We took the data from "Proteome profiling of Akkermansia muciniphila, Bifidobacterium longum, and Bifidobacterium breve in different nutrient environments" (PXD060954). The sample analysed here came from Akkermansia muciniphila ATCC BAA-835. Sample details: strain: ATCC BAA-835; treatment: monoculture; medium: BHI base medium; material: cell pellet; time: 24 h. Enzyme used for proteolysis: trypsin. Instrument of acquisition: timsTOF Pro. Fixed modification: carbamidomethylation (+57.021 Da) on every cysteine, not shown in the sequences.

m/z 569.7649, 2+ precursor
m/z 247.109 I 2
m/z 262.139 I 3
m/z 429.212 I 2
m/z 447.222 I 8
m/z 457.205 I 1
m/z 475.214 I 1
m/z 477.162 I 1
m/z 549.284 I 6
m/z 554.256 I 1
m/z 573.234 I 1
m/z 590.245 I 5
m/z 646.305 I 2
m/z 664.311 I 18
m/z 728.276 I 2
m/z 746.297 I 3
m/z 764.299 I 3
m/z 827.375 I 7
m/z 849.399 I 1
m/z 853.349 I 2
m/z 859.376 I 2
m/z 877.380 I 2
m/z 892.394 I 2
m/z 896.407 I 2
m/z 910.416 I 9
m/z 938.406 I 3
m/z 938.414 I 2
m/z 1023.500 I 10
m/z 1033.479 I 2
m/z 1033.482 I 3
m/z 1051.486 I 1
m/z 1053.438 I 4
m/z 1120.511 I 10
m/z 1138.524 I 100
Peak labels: y2 +DK = 262.139 | y5 +SSI = 549.284 | y6 +D = 664.311 | y7 +Y = 827.375 | y8 +T(-18.01) = 910.416 | y9 +L = 1023.500 | b4 = 475.214 | b5 +D = 590.245 | b7 +SS = 764.299 | b8 +I = 877.380 | y6-H2O = 646.305 | y8-H2O = 892.394 | b4-H2O = 457.205 | b7-H2O = 746.297 | b8-H2O = 859.376 | a4 = 447.222 | a8 = 849.399 | parent = 1138.524
Proposed peptide: DLT(-18.01)YDSSIDK 90%
Modifications: dehydration on T3 | Chemical formula: C49H75N11O20 | Calculated monoisotopic mass: 1137.5190 Da | Backbone bonds with an ion: 7 of 9 | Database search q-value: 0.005 | From protein: Peptidase M16 domain protein (Amuc_0576, B2UPD6) | Organism: Akkermansia muciniphila | Order not shown by the fragments: D9-K10